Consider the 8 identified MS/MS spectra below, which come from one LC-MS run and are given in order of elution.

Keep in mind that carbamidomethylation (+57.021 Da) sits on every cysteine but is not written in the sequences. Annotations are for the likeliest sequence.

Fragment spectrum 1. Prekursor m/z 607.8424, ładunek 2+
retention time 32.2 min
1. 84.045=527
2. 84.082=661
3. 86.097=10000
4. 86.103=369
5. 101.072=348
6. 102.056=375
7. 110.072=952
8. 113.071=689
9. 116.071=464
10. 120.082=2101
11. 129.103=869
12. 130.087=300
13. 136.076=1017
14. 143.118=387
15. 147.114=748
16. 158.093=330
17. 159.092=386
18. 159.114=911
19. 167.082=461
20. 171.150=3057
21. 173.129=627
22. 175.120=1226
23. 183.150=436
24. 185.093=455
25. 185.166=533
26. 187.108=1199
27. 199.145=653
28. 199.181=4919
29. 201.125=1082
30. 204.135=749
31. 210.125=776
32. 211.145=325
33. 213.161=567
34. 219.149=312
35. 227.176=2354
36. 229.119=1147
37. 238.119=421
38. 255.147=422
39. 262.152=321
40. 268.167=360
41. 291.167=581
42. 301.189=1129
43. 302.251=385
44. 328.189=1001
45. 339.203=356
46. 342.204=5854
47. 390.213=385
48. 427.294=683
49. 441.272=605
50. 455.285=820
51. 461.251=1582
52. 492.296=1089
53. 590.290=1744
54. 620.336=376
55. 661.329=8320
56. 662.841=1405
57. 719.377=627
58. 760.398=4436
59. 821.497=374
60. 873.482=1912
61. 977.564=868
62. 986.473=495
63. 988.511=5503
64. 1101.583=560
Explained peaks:
175.120 y1 +R
262.152 y2 +S
390.213 y3 +Q
461.251 y4 +A
590.290 y5 +E
661.329 y6 +A
760.398 y7 +V
873.482 y8 +L
988.511 y9 +D
227.176 b2 +LL
342.204 b3 +D
455.285 b4 +L
158.093 y1-NH3
199.181 a2
427.294 a4
185.166 LV-CO internal
201.125 LD-CO internal
213.161 LV internal
229.119 LD internal
328.189 DLV internal
441.272 LDLV internal
84.045 imm(E-H2O)
86.097 imm(L/I)
101.072 imm(Q)
102.056 imm(E)
Leading candidate: LLDLVAEAQSR
ID confidence: 99%
Mass error: +3.0 ppm

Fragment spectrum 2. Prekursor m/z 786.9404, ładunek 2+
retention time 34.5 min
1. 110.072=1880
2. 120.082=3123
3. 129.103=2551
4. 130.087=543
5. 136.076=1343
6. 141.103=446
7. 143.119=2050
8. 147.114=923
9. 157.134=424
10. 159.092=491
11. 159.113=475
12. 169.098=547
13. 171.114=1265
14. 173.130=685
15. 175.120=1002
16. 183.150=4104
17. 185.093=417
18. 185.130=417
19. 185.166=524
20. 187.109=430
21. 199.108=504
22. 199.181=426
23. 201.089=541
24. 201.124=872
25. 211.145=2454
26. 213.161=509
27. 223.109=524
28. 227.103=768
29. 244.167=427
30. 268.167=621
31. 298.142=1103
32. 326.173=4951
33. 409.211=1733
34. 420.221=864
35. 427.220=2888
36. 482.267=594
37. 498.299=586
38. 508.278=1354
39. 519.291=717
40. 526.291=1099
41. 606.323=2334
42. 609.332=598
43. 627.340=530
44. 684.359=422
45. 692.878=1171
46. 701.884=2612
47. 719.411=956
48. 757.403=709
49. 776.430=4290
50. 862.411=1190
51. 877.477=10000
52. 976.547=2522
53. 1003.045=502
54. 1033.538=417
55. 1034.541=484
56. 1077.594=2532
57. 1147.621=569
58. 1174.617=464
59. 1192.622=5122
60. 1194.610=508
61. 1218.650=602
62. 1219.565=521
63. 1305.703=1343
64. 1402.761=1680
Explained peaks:
175.120 y1 +R
420.221 y4 +TSG
519.291 y5 +V
606.323 y6 +S
719.411 y7 +L
776.430 y8 +G
877.477 y9 +T
976.547 y10 +V
1077.594 y11 +T
1192.622 y12 +D
1305.703 y13 +L
1402.761 y14 +P
701.884 y14 2+
171.114 b2 +AV
268.167 b3 +P
1174.617 y12-H2O
692.878 y14-H2O 2+
143.119 a2
159.113 SV-CO internal
169.098 SV-H2O internal
173.130 TV-CO internal
183.150 PL-CO internal
187.109 SV internal
201.124 TV internal
211.145 PL internal
326.173 PLD internal
427.220 PLDT internal
526.291 PLDTV internal
627.340 PLDTVT internal
Leading candidate: AVPLDTVTGLSVTSGR
ID confidence: 99%
Mass error: +9.1 ppm

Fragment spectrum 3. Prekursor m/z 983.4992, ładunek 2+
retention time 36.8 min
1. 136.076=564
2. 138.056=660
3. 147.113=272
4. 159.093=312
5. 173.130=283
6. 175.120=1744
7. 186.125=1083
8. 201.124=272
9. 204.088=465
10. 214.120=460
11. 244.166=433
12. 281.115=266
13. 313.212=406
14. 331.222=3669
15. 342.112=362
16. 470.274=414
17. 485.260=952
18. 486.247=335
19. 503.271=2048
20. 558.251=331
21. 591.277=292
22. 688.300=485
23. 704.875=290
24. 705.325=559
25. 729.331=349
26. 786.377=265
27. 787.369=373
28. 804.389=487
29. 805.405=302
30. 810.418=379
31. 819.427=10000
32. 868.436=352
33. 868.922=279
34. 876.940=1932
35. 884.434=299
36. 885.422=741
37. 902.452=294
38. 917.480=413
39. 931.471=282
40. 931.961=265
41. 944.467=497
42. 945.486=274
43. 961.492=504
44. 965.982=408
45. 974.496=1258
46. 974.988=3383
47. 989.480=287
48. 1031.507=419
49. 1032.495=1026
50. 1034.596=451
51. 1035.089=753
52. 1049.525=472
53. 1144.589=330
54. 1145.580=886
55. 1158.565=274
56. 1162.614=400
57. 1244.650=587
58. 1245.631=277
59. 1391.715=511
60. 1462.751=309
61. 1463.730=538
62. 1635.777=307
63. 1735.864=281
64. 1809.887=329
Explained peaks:
175.120 y1 +R
331.222 y2 +R
503.271 y4 +GD
902.452 y8
1049.525 y9 +F
1162.614 y10 +I
704.875 y12 2+ +FV
819.427 y15 2+ +GTA
876.940 y16 2+ +D
214.120 b2 +NV
558.251 b6
705.325 b7 +F
804.389 b8 +V
917.480 b9 +I
1463.730 b14
1635.777 b16 +GD
313.212 y2-H2O
485.260 y4-H2O
486.247 y4-NH3
729.331 y6-NH3
884.434 y8-H2O
885.422 y8-NH3
1031.507 y9-H2O
1032.495 y9-NH3
1144.589 y10-H2O
1145.580 y10-NH3
1244.650 y11-NH3
1391.715 y12-NH3
1462.751 y13-NH3
810.418 y15-H2O 2+
1735.864 y16-NH3
868.436 y16-NH3 2+
688.300 b7-NH3
786.377 b8-H2O
787.369 b8-NH3
186.125 a2
974.496 prec-H2O 2+
974.988 prec-NH3 2+
Leading candidate: NVDGTAFVIFGVQDGDRR
ID confidence: 99%
Mass error: +6.8 ppm

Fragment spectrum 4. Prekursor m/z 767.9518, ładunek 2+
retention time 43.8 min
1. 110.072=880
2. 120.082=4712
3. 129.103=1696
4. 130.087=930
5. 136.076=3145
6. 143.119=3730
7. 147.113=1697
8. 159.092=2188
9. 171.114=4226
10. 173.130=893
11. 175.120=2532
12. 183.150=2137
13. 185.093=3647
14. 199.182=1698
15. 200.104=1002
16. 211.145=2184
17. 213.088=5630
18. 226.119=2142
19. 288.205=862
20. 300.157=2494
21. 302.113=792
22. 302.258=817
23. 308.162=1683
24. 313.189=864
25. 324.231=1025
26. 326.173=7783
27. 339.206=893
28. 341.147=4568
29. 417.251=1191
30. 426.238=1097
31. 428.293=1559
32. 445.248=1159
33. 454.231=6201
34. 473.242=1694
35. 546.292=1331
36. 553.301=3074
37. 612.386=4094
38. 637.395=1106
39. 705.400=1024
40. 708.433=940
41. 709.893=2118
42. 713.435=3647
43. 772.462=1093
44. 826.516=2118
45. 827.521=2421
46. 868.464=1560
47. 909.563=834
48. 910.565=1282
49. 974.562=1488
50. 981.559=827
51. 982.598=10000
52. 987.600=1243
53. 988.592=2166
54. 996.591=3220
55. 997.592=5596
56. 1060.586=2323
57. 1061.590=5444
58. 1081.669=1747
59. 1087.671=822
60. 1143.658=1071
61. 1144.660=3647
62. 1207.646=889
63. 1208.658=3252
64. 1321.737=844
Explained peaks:
147.113 y1 +K
417.251 y4 +AAQ
546.292 y5 +E
772.462 y7 +LI
982.598 y9 +PI
1081.669 y10 +V
213.088 b2 +DP
341.147 b3 +Q
454.231 b4 +L
553.301 b5 +V
129.103 y1-H2O
130.087 y1-NH3
185.093 a2
426.238 a4
324.231 PIL internal
339.206 PQL internal
637.395 PILIEA internal
Leading candidate: DPQLVPILIEAAQK
ID confidence: 99%
Mass error: +8.1 ppm

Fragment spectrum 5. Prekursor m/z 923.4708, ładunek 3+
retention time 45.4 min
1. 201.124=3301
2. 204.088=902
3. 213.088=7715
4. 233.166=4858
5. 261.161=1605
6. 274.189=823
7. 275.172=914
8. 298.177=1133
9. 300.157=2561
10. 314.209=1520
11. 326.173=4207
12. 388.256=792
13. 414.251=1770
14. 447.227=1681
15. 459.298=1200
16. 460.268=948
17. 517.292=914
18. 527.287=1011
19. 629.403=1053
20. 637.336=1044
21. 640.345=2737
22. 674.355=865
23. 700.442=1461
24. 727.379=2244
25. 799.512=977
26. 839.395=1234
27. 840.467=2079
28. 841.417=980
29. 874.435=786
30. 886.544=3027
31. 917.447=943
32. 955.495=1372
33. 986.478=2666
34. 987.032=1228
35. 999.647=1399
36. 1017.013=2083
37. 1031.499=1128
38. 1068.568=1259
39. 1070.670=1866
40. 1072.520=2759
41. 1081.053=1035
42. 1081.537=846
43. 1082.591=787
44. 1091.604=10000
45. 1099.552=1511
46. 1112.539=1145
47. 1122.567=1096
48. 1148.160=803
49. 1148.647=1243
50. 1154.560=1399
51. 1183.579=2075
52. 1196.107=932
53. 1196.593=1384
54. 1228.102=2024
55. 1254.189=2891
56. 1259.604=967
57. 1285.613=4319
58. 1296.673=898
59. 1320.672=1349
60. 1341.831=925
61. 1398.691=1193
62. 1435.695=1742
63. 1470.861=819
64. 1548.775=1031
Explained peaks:
414.251 y4
640.345 y6 +PE
727.379 y7 +S
840.467 y8 +L
955.495 y9 +D
1068.568 y10 +L
1320.672 y12 +HD
1435.695 y13 +D
1548.775 y14 +L
1017.013 y18 2+
1081.053 y19 2+ +Q
1154.560 y20 2+ +M(+15.99)
1228.102 y21 2+ +F
201.124 b2 +SL
314.209 b3 +I
1072.520 y19-NH3 2+
1122.567 y20-CH4SO 2+
1196.107 y21-CH4SO 2+
917.447 prec-H2O 3+
298.177 LSP internal
Leading candidate: SLIFM(+15.99)QWGQLLDHDLDLSPEPAAR
ID confidence: 99%
Mass error: +9.6 ppm

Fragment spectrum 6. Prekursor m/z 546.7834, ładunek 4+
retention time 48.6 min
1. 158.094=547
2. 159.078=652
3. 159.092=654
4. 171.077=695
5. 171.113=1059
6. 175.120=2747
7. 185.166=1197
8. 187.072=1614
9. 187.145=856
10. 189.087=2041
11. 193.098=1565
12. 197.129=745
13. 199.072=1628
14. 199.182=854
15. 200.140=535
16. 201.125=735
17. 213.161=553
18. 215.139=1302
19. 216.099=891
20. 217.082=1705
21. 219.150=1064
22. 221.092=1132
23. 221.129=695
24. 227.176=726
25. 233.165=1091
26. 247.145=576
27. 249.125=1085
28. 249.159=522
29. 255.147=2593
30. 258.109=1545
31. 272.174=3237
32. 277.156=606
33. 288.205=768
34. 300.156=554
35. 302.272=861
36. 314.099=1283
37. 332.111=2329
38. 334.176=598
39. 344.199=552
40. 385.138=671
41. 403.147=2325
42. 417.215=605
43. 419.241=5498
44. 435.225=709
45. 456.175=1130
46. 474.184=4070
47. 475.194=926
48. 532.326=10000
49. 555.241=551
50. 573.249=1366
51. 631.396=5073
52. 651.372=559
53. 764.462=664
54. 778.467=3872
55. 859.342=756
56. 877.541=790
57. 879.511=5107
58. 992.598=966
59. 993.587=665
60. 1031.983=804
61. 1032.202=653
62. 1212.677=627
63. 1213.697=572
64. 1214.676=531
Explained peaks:
175.120 y1 +R
272.174 y2 +P
419.241 y3 +F
532.326 y4 +L
631.396 y5 +V
778.467 y6 +F
879.511 y7 +T
992.598 y8 +I
1212.677 y10 +GY
217.082 b2 +DT
332.111 b3 +D
403.147 b4 +A
474.184 b5 +A
573.249 b6 +V
859.342 b9 +GDN
158.094 y1-NH3
255.147 y2-NH3
199.072 b2-H2O
314.099 b3-H2O
385.138 b4-H2O
456.175 b5-H2O
555.241 b6-H2O
189.087 a2
159.078 DA-CO internal
171.113 AV internal
185.166 VL-CO internal
187.072 DA internal
187.145 IT-CO internal
193.098 GY-CO internal
197.129 IT-H2O internal
213.161 VL internal
215.139 IT internal
219.150 FV-CO internal
221.092 GY internal
221.129 TF-CO internal
247.145 FV internal
249.125 TF internal
249.159 YI-CO internal
258.109 DAA internal
277.156 YI internal
334.176 IGY internal
435.225 GYIT internal
Leading candidate: DTDAAVGDNIGYITFVLFPR
ID confidence: 99%
Mass error: +6.7 ppm

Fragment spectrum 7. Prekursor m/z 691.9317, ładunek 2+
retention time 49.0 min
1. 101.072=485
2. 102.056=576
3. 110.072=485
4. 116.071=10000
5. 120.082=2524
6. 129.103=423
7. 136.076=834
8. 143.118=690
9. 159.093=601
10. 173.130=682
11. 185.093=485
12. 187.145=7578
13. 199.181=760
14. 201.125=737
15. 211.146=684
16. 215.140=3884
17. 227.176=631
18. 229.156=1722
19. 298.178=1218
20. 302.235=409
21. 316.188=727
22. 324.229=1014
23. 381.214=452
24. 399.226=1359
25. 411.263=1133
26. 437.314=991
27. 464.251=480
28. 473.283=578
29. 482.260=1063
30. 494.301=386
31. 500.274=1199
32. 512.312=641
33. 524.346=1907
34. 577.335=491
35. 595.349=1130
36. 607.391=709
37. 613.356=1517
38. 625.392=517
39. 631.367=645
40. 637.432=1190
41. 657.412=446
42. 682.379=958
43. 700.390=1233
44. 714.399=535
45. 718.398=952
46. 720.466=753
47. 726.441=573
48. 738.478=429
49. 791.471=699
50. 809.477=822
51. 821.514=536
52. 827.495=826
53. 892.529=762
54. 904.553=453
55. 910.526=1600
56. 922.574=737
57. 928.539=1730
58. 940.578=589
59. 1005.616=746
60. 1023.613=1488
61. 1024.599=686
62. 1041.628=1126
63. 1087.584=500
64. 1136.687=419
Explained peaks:
116.071 y1 +P
229.156 y2 +I
215.140 b2 +TI
316.188 b3 +T
631.367 b6 +TTI
718.398 b7 +S
928.539 b9 +PL
1041.628 b10 +L
211.146 y2-H2O
324.229 y3-H2O
437.314 y4-H2O
298.178 b3-H2O
399.226 b4-H2O
500.274 b5-H2O
613.356 b6-H2O
700.390 b7-H2O
910.526 b9-H2O
1023.613 b10-H2O
1136.687 b11-H2O
187.145 a2
173.130 IS-CO internal
185.093 SP internal
199.181 LL-CO internal
201.125 IS internal
227.176 LL internal
411.263 ISPL internal
Leading candidate: TITTTISPLLLIP
ID confidence: 99%
Mass error: +4.1 ppm

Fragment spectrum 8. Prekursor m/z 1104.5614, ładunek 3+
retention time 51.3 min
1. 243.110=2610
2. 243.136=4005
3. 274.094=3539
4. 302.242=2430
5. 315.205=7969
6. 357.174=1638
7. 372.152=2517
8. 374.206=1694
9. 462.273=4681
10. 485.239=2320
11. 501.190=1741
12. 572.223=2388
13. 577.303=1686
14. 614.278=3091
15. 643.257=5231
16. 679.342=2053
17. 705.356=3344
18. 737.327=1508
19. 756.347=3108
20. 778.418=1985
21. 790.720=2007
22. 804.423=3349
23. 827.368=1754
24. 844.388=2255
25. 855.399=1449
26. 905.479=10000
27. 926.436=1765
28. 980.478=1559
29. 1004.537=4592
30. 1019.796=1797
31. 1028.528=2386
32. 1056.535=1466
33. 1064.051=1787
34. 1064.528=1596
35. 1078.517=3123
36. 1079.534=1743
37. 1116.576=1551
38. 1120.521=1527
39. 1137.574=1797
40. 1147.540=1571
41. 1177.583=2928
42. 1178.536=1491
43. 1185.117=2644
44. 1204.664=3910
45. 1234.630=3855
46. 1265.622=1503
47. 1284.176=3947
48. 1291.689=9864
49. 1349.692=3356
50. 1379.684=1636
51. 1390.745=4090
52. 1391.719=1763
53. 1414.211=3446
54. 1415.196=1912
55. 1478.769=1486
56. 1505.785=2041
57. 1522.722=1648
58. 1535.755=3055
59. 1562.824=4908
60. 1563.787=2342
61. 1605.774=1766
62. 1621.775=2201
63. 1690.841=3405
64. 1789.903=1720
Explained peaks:
315.205 y3 +PAK
462.273 y4 +F
577.303 y5 +D
705.356 y6 +Q
804.423 y7 +V
905.479 y8 +T
1004.537 y9 +V
1204.664 y11 +VT
1291.689 y12 +S
1390.745 y13 +V
1505.785 y14 +D
1562.824 y15 +G
1690.841 y16 +Q
1789.903 y17 +V
1028.528 y19 2+ +HE
1064.051 y20 2+ +A
1185.117 y22 2+ +LE
1234.630 y23 2+ +V
1284.176 y24 2+ +V
1349.692 y25 2+ +M
1414.211 y26 2+ +E
243.136 b2 +LE
357.174 b3 +N
485.239 b4 +Q
614.278 b5 +E
844.388 b7 +MV
1056.535 b9 +VL
1522.722 b13
1621.775 b14 +V
827.368 b7-NH3
926.436 b8-NH3
243.110 NQ internal
372.152 ENQ internal
Leading candidate: LENQEMVVLEAHEVQGDVSVTVTVQDFPAK
ID confidence: 99%
Mass error: +7.0 ppm

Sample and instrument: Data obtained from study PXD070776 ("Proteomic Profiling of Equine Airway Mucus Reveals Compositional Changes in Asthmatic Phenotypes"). The biological source of the sample is Equus caballus. The study asks how the protein composition of airway mucus changes in equine asthma. Mucus was isolated from bronchoalveolar lavage fluid of healthy horses and of horses with mild to moderate or severe asthma, mostly in technical triplicate, and quantified by label-free proteomics. Peptides were generated by digestion with trypsin. Run on Q Exactive HF, fragmented with HCD.